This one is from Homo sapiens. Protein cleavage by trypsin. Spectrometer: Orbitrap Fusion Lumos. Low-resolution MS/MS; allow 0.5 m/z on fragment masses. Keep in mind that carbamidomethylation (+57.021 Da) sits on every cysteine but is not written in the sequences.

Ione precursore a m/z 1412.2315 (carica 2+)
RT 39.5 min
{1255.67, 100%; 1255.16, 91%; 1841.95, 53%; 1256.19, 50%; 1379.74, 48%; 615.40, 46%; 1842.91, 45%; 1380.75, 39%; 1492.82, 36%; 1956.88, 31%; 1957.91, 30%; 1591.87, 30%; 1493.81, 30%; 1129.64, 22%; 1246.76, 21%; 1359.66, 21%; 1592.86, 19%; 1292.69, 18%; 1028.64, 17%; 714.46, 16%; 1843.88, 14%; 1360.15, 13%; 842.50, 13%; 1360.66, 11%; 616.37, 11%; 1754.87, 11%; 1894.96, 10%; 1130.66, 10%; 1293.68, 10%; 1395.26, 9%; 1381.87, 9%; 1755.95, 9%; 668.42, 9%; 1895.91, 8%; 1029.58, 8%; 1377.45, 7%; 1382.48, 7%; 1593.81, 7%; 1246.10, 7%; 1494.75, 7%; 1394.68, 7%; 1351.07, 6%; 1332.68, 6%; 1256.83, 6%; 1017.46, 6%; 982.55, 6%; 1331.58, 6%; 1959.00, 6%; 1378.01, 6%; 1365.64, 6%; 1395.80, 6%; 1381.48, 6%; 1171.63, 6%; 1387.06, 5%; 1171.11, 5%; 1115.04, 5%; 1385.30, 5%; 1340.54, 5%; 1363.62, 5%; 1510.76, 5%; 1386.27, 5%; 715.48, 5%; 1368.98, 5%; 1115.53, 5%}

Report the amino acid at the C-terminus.
The residue is arginine (R).

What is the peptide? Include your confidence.
WQPAIATVDSYVISYTGEKVPEITR
Match confidence: confident, 99%
Could also be: none

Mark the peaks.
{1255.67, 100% [?]; 1255.16, 91% [y23++]; 1841.95, 53% [y16]; 1256.19, 50% [?]; 1379.74, 48% [y12]; 615.40, 46% [y5]; 1842.91, 45% [y16 M+1]; 1380.75, 39% [y12 M+1]; 1492.82, 36% [y13]; 1956.88, 31% [y17]; 1957.91, 30% [y17 M+1]; 1591.87, 30% [y14]; 1493.81, 30% [y13 M+1]; 1129.64, 22% [y10]; 1246.76, 21% [?]; 1359.66, 21% [?]; 1592.86, 19% [y14 M+1]; 1292.69, 18% [y11]; 1028.64, 17% [y9]; 714.46, 16% [y6]; 1843.88, 14% [?]; 1360.15, 13% [?]; 842.50, 13% [y7]; 1360.66, 11% [?]; 616.37, 11% [y5 M+1]; 1754.87, 11% [y15]; 1894.96, 10% [?]; 1130.66, 10% [y10 M+1]; 1293.68, 10% [y11 M+1]; 1395.26, 9% [?]; 1381.87, 9% [?]; 1755.95, 9% [y15 M+1]; 668.42, 9% [?]; 1895.91, 8% [?]; 1029.58, 8% [y9 M+1]; 1377.45, 7% [?]; 1382.48, 7% [?]; 1593.81, 7% [?]; 1246.10, 7% [?]; 1494.75, 7% [?]; 1394.68, 7% [?]; 1351.07, 6% [?]; 1332.68, 6% [b12 M+1]; 1256.83, 6% [?]; 1017.46, 6% [?]; 982.55, 6% [b9]; 1331.58, 6% [b12]; 1959.00, 6% [?]; 1378.01, 6% [?]; 1365.64, 6% [?]; 1395.80, 6% [?]; 1381.48, 6% [?]; 1171.63, 6% [?]; 1387.06, 5% [?]; 1171.11, 5% [y21++]; 1115.04, 5% [?]; 1385.30, 5% [?]; 1340.54, 5% [?]; 1363.62, 5% [?]; 1510.76, 5% [?]; 1386.27, 5% [?]; 715.48, 5% [y6 M+1]; 1368.98, 5% [?]; 1115.53, 5% [?]}